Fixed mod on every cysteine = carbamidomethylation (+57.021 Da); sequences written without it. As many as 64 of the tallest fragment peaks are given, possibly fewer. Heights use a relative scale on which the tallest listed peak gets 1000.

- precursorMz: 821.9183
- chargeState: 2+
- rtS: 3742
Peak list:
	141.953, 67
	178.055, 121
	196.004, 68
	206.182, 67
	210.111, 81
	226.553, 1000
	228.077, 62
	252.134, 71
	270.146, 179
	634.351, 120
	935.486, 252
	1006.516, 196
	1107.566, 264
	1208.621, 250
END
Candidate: VSTFTTADSVSALTSR (0.90)
Mods: none | Molecular formula: C69H115N19O27 | Monoisotopic mass: 1641.8210 Da | Precursor error: +0.6 ppm | Share of listed intensity explained: 45% | Backbone bonds with an ion: 5 of 15 | Source protein: SLH domain-containing protein (CBS1_03115, A0ABX5QR65) | Location: 224-239 | Measured neutral mass: 1641.822 Da | Stretches of unproven order: V1-F4, D8-V10, S11-R16
Peaks accounted for:
y6	634.351
y9	935.486
y10	1006.516
y11	1107.566
y12	1208.621
b3-H2O	270.146

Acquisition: Source species: Fervidobacterium changbaicum. Sample details: strain: CBS-1; genome: CP026721. Enzyme used for proteolysis: trypsin. Analysis was carried out on Orbitrap Exploris 480.